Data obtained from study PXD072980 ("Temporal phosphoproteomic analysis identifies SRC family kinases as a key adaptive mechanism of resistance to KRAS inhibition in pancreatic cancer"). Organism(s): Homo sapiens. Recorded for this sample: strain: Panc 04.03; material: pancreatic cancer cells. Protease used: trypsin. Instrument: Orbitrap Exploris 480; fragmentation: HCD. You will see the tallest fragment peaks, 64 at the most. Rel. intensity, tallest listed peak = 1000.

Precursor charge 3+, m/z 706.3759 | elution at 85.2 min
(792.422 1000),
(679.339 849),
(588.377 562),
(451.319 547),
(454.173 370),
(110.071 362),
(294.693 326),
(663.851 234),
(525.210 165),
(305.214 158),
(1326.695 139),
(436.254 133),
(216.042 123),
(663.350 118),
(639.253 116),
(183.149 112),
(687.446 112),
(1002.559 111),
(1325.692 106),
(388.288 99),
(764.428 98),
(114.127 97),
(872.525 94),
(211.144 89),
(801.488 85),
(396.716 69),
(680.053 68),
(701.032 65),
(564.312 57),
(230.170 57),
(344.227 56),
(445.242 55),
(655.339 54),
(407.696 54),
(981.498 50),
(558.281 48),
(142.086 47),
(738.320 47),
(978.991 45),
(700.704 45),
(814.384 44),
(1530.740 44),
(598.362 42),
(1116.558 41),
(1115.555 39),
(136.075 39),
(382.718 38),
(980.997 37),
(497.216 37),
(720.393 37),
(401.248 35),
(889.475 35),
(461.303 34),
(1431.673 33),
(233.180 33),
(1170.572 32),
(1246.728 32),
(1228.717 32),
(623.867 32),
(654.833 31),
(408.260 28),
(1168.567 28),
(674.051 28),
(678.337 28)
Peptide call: (tmtpro)-MQDIPIY(ph)ANVHK(tmtpro)
Confidence: secure
Runners-up: none in contention
PTMs: a TMTpro tag on the N-terminus, phosphorylation on Y7 and a TMTpro tag on K12; Molecular formula: C80[13C]14H152N19[15N]4O27PS; Theoretical neutral mass: 2116.1037 Da; Mass error: +1.0 ppm; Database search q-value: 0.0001; Organism: Homo sapiens
Marked peaks: {"b4": 792.422, "b3": 679.339, "y2": 588.377, "y1": 451.319, "PIY(ph) internal": 454.173, "H immonium": 110.071, "y2^2": 294.693, "PIY(ph)A internal": 525.210, "tag ion": 305.214, "y8 13C": 1326.695, "b1": 436.254, "Y(ph) immonium": 216.042, "y8^2": 663.350, "PIY(ph)AN internal": 639.253, "IP-CO internal": 183.149, "y3": 687.446, "b6": 1002.559, "y8": 1325.692, "a4": 764.428, "y5": 872.525, "IP internal": 211.144, "y4": 801.488, "parent-NH3^3 13C": 701.032, "b2": 564.312, "y3^2": 344.227, "y6^2": 558.281, "PIY(ph)ANV internal": 738.320, "parent-NH3^3": 700.704, "y6 13C": 1116.558, "y6": 1115.555, "Y immonium": 136.075, "y4^2": 401.248, "b5": 889.475, "y8-NH3^2": 654.833, "a1": 408.260}